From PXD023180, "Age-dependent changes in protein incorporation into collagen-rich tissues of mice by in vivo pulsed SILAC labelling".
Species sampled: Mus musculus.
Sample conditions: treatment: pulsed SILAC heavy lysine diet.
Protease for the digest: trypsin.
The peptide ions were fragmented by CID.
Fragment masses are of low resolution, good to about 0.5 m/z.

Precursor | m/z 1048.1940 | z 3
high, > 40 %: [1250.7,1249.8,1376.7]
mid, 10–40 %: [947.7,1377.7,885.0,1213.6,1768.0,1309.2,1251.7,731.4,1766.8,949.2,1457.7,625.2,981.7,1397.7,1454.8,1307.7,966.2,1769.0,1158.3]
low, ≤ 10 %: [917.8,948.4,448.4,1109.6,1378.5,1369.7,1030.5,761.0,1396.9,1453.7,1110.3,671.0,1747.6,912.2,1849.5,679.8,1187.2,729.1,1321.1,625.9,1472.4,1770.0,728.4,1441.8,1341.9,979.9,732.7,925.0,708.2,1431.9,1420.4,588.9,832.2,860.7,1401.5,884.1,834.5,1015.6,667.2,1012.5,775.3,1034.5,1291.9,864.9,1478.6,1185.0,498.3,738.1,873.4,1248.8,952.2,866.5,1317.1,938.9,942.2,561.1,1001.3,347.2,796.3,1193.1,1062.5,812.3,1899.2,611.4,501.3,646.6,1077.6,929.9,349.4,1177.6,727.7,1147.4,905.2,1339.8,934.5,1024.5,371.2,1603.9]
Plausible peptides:
#1 DAQLSMPTKQLYPESGFPEDFSILTTVK (0.90)
Modifications: none; Monoisotopic mass: 3141.5580 Da; Mass error: +0.7 ppm; Bond coverage: 8 of 27; Protein's organism: Mus musculus; Order not shown by the fragments: D1-L11, P13-S15, P18-I23, T26-K28
Peak annotations:
| m/z | ion |
|---|---|
| 347.2 | y3 |
| 448.4 | y4 |
| 1249.8 | y11 |
| 1396.9 | y12 |
| 1453.7 | y13 |
| 1766.8 | y16 |
| 884.1 | y16^2 |
| 1213.6 | b11 |
| 1376.7 | b12 |
| 947.7 | b17^2 |
| 1291.9 | b23^2 |
| 498.3 | b5-NH3 |
| 1377.7 | b12 13C |
| 1768.0 | y16 13C |